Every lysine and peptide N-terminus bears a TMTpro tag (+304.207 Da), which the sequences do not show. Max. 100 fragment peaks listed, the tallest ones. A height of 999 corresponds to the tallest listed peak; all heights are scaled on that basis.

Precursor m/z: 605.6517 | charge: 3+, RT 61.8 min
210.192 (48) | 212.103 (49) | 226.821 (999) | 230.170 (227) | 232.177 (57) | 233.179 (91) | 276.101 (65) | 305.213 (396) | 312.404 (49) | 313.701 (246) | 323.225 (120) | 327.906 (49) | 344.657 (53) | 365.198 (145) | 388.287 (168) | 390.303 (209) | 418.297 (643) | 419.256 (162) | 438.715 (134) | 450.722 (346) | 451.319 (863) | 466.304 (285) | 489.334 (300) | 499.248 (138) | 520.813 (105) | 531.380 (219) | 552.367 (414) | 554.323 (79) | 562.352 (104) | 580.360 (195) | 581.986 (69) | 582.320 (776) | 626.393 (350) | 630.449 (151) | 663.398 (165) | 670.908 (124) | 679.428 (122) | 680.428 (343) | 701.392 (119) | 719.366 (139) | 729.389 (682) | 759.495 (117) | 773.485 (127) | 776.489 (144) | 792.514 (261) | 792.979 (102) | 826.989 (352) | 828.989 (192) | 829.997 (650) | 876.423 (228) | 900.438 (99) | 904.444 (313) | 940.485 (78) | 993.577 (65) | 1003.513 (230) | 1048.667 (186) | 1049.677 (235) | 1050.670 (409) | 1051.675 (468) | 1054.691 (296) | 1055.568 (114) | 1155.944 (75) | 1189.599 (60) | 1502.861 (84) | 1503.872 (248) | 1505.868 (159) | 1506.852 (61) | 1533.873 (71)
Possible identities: {"NYFM[Oxidation]QMQTK": "99%"}
Formula: C68[13C]14H129N15[15N]4O22S2
Theoretical neutral mass: 1813.9352 Da
Precursor error: -1.1 ppm
Explained intensity: 28%
Bond coverage: 7 of 8
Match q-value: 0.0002
Protein: HTH cro/C1-type domain-containing protein (Bd1885, Q6MLW8)
Residues: 189-197
Peak identities: tag ion = 305.213, b1 = 419.256, y1 = 451.319, y2 = 552.367, a2 = 554.323, b2 = 582.320, y3-NH3 = 663.398, y3 = 680.428, a3 = 701.392, b3 = 729.389, b4 = 876.423, b5-CH4SO = 940.485

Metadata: The sample was prepared from Bdellovibrio bacteriovorus HD100. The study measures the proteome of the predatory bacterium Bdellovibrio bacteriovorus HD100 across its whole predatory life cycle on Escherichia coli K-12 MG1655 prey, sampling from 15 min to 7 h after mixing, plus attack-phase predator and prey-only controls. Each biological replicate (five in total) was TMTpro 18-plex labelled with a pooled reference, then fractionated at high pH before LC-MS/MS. The sample: strain: HD100 and K-12 MG1655; material: cell pellet; genotype: wild type; medium: Ca/HEPES buffer. enzyme=trypsin. Instrument used: Orbitrap Fusion Lumos.